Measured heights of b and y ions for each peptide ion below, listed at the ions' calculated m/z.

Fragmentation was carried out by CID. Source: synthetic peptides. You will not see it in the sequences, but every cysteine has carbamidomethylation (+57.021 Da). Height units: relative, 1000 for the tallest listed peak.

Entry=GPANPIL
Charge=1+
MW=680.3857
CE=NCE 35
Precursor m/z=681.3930
| m/z (Th) | rel_int | Annotation |
| :-: | :-: | :-: |
| 226.12 | 37 | b3 |
| 245.19 | 24 | y2 |
| 340.16 | 805 | b4 |
| 342.24 | 476 | y3 |
| 437.21 | 110 | b5 |
| 456.28 | 256 | y4 |
| 550.30 | 1000 | b6 |
| 624.37 | 24 | y6 |
$$$$

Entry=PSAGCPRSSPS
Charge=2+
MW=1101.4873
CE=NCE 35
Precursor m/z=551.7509
| m/z (Th) | rel_int | Annotation |
| :-: | :-: | :-: |
| 185.09 | 160 | b2 |
| 203.10 | 250 | y2 |
| 256.13 | 70 | b3 |
| 290.13 | 130 | y3 |
| 313.15 | 50 | b4 |
| 315.66 | 20 | y6^2 |
| 363.67 | 30 | b7^2 |
| 407.19 | 170 | b8^2 |
| 450.70 | 120 | b9^2 |
| 473.18 | 500 | b5 |
| 499.23 | 270 | b10^2 |
| 503.22 | 180 | y10^2 |
| 570.23 | 130 | b6 |
| 630.32 | 1000 | y6 |
| 726.34 | 50 | b7 |
| 790.35 | 200 | y7 |
| 813.37 | 140 | b8 |
| 847.37 | 640 | y8 |
| 900.40 | 380 | b9 |
| 918.41 | 730 | y9 |
| 1005.44 | 530 | y10 |
$$$$

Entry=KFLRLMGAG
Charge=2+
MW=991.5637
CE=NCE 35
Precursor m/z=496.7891
| m/z (Th) | rel_int | Annotation |
| :-: | :-: | :-: |
| 204.10 | 25 | y3 |
| 276.17 | 25 | b2 |
| 335.14 | 37 | y4 |
| 389.25 | 25 | b3 |
| 395.24 | 161 | b6^2 |
| 423.75 | 62 | b7^2 |
| 432.74 | 25 | y8^2 |
| 448.22 | 25 | y5 |
| 459.27 | 519 | b8^2 |
| 545.36 | 49 | b4 |
| 604.32 | 111 | y6 |
| 658.44 | 62 | b5 |
| 717.41 | 531 | y7 |
| 789.48 | 111 | b6 |
| 846.50 | 37 | b7 |
| 864.48 | 1000 | y8 |
$$$$

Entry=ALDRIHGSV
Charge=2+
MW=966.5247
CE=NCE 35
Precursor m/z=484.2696
| m/z (Th) | rel_int | Annotation |
| :-: | :-: | :-: |
| 262.14 | 24 | y3 |
| 353.70 | 95 | b6^2 |
| 382.21 | 95 | b7^2 |
| 399.20 | 48 | y4 |
| 425.73 | 1000 | b8^2 |
| 448.75 | 262 | y8^2 |
| 569.34 | 71 | b5 |
| 706.40 | 167 | b6 |
| 783.41 | 48 | y7 |
$$$$

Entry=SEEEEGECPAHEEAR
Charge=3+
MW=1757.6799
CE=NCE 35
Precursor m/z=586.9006
| m/z (Th) | rel_int | Annotation |
| :-: | :-: | :-: |
| 217.08 | 120 | b2 |
| 246.16 | 20 | y2 |
| 346.12 | 50 | b3 |
| 405.20 | 60 | y7^2 |
| 475.17 | 50 | b4 |
| 485.21 | 110 | y8^2 |
| 504.24 | 10 | y4 |
| 549.74 | 60 | y9^2 |
| 578.25 | 500 | y10^2 |
| 604.21 | 40 | b5 |
| 642.77 | 280 | y11^2 |
| 661.23 | 10 | b6 |
| 707.29 | 320 | y12^2 |
| 757.27 | 20 | b13^2 |
| 771.81 | 1000 | y13^2 |
| 790.27 | 20 | b7 |
| 836.33 | 10 | y14^2 |
$$$$

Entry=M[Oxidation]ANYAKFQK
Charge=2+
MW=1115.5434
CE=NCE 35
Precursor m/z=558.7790
| m/z (Th) | rel_int | Annotation |
| :-: | :-: | :-: |
| 219.08 | 290 | b2 |
| 275.17 | 60 | y2 |
| 333.12 | 180 | b3 |
| 392.72 | 20 | y6^2 |
| 421.70 | 20 | b7^2 |
| 422.24 | 500 | y3 |
| 449.74 | 220 | y7^2 |
| 485.73 | 170 | b8^2 |
| 496.19 | 270 | b4 |
| 550.33 | 1000 | y4 |
| 567.22 | 150 | b5 |
| 621.37 | 540 | y5 |
| 695.32 | 70 | b6 |
| 784.44 | 490 | y6 |
| 842.39 | 210 | b7 |
| 898.48 | 590 | y7 |
| 969.52 | 100 | y8 |
| 970.45 | 380 | b8 |
$$$$

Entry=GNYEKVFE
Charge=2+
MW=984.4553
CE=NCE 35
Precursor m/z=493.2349
| m/z (Th) | rel_int | Annotation |
| :-: | :-: | :-: |
| 148.06 | 290 | y1 |
| 172.07 | 270 | b2 |
| 295.13 | 950 | y2 |
| 335.14 | 250 | b3 |
| 394.20 | 130 | y3 |
| 407.70 | 400 | y6^2 |
| 419.71 | 200 | b7^2 |
| 464.18 | 350 | b4 |
| 522.29 | 330 | y4 |
| 592.27 | 70 | b5 |
| 651.33 | 700 | y5 |
| 691.34 | 730 | b6 |
| 814.40 | 850 | y6 |
| 838.41 | 1000 | b7 |
$$$$

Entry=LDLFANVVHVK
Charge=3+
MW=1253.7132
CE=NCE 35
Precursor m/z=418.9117
| m/z (Th) | rel_int | Annotation |
| :-: | :-: | :-: |
| 229.12 | 280 | b2 |
| 241.66 | 10 | y4^2 |
| 246.18 | 20 | y2 |
| 291.19 | 10 | y5^2 |
| 342.20 | 50 | b3 |
| 348.21 | 40 | y6^2 |
| 383.24 | 240 | y3 |
| 457.27 | 260 | y8^2 |
| 482.31 | 150 | y4 |
| 489.27 | 20 | b4 |
| 505.28 | 40 | b9^2 |
| 513.81 | 1000 | y9^2 |
| 560.31 | 10 | b5 |
| 571.32 | 690 | y10^2 |
| 581.38 | 40 | y5 |
| 674.35 | 50 | b6 |
| 695.42 | 30 | y6 |
| 766.46 | 60 | y7 |
$$$$

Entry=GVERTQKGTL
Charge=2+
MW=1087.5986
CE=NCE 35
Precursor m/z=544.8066
| m/z (Th) | rel_int | Annotation |
| :-: | :-: | :-: |
| 157.10 | 27 | b2 |
| 233.15 | 162 | y2 |
| 272.15 | 257 | b5^2 |
| 273.67 | 27 | y5^2 |
| 286.14 | 41 | b3 |
| 290.17 | 95 | y3 |
| 400.22 | 338 | b7^2 |
| 402.24 | 284 | y7^2 |
| 418.27 | 419 | y4 |
| 428.74 | 257 | b8^2 |
| 442.24 | 243 | b4 |
| 466.76 | 514 | y8^2 |
| 479.26 | 581 | b9^2 |
| 516.30 | 81 | y9^2 |
| 647.37 | 41 | y6 |
| 671.35 | 1000 | b6 |
| 799.44 | 838 | b7 |
| 856.46 | 189 | b8 |
| 932.52 | 95 | y8 |
$$$$

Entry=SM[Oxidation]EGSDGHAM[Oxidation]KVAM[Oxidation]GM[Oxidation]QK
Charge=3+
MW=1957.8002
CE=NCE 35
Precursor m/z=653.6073
| m/z (Th) | rel_int | Annotation |
| :-: | :-: | :-: |
| 235.07 | 74 | b2 |
| 364.12 | 56 | b3 |
| 462.74 | 19 | y8^2 |
| 479.23 | 19 | y4 |
| 536.25 | 19 | y9^2 |
| 571.77 | 56 | y10^2 |
| 582.23 | 37 | b11^2 |
| 623.20 | 74 | b6 |
| 626.26 | 296 | y5 |
| 640.30 | 37 | y11^2 |
| 667.28 | 19 | b13^2 |
| 668.81 | 111 | y12^2 |
| 697.30 | 93 | y6 |
| 726.33 | 74 | y13^2 |
| 769.84 | 93 | y14^2 |
| 796.37 | 37 | y7 |
| 798.35 | 519 | y15^2 |
| 817.28 | 19 | b8 |
| 862.87 | 1000 | y16^2 |
$$$$

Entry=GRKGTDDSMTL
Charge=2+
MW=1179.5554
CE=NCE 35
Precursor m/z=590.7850
| m/z (Th) | rel_int | Annotation |
| :-: | :-: | :-: |
| 214.13 | 40 | b2 |
| 233.15 | 260 | y2 |
| 308.16 | 20 | b6^2 |
| 342.22 | 40 | b3 |
| 364.19 | 20 | y3 |
| 365.68 | 50 | b7^2 |
| 399.25 | 30 | b4 |
| 409.19 | 20 | b8^2 |
| 451.22 | 150 | y4 |
| 474.71 | 360 | b9^2 |
| 484.22 | 30 | y9^2 |
| 500.29 | 50 | b5 |
| 525.24 | 1000 | b10^2 |
| 562.27 | 70 | y10^2 |
| 566.25 | 70 | y5 |
| 615.32 | 250 | b6 |
| 681.28 | 10 | y6 |
| 730.35 | 460 | b7 |
| 817.38 | 70 | b8 |
| 839.35 | 20 | y8 |
| 948.42 | 440 | b9 |
| 967.44 | 20 | y9 |
| 1049.47 | 20 | b10 |
$$$$

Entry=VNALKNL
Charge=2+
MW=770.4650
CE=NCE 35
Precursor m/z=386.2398
| m/z (Th) | rel_int | Annotation |
| :-: | :-: | :-: |
| 132.10 | 50 | y1 |
| 214.12 | 480 | b2 |
| 246.14 | 40 | y2 |
| 279.68 | 20 | y5^2 |
| 285.16 | 240 | b3 |
| 320.69 | 10 | b6^2 |
| 336.71 | 50 | y6^2 |
| 374.24 | 290 | y3 |
| 398.24 | 70 | b4 |
| 487.32 | 370 | y4 |
| 526.33 | 50 | b5 |
| 558.36 | 1000 | y5 |
| 640.38 | 120 | b6 |
| 672.40 | 160 | y6 |
$$$$

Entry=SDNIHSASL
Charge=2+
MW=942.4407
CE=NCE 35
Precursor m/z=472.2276
| m/z (Th) | rel_int | Annotation |
| :-: | :-: | :-: |
| 203.07 | 240 | b2 |
| 219.13 | 680 | y2 |
| 290.17 | 30 | y3 |
| 317.11 | 70 | b3 |
| 363.16 | 40 | b7^2 |
| 371.20 | 110 | y7^2 |
| 377.20 | 120 | y4 |
| 406.68 | 790 | b8^2 |
| 428.71 | 60 | y8^2 |
| 430.19 | 120 | b4 |
| 514.26 | 360 | y5 |
| 567.25 | 300 | b5 |
| 627.35 | 180 | y6 |
| 654.28 | 80 | b6 |
| 725.32 | 940 | b7 |
| 741.39 | 610 | y7 |
| 812.35 | 1000 | b8 |
| 856.42 | 20 | y8 |
$$$$